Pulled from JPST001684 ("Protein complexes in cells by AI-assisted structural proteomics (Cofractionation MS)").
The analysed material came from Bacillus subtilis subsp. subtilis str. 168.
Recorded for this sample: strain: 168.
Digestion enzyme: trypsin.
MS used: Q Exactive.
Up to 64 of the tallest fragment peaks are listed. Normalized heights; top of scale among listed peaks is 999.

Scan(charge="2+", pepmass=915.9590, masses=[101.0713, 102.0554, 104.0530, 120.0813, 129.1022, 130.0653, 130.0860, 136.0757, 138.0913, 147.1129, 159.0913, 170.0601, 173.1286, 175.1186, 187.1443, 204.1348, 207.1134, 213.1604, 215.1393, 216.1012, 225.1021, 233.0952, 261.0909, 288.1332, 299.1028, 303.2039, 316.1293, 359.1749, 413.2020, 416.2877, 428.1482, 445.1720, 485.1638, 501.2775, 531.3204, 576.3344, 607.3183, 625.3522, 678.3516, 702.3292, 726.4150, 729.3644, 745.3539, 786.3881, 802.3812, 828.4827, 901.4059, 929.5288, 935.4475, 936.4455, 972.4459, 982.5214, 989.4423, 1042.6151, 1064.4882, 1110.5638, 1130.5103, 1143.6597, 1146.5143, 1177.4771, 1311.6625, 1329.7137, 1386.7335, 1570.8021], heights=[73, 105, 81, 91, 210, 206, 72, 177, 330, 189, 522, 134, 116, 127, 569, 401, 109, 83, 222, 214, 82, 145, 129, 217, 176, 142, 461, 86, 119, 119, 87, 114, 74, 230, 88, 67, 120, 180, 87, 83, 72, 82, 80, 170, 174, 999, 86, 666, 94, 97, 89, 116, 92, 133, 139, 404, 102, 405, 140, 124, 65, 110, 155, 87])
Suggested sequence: WEEGGETLTPSLDLVGK (confidence 99%)
Mods: none; Molecular formula: C81H127N19O29; Precursor mass error: -0.7 ppm; Share of listed intensity explained: 55%; Protein: Alkyl hydroperoxide reductase C (ahpC, P80239); Species: Bacillus subtilis; Neutral mass: 1829.903 Da; Order not shown by the fragments: W1-E2, G5-E6, P10-L12
Annotated peaks: 102.0554 -> immonium E | 129.1022 -> y1-H2O | 130.0860 -> y1-NH3 | 147.1129 -> y1 | 159.0913 -> immonium W | 187.1443 -> int(TL-CO) | 204.1348 -> y2 | 213.1604 -> int(LV) | 215.1393 -> int(TL) | 288.1332 -> a2 | 303.2039 -> y3 | 316.1293 -> b2 | 413.2020 -> int(PSLD) | 416.2877 -> y4 | 445.1720 -> b3 | 531.3204 -> y5 | 625.3522 -> int(PSLDLV) | 828.4827 -> y8 | 929.5288 -> y9 | 1042.6151 -> y10 | 1143.6597 -> y11 | 1329.7137 -> y13 | 1386.7335 -> y14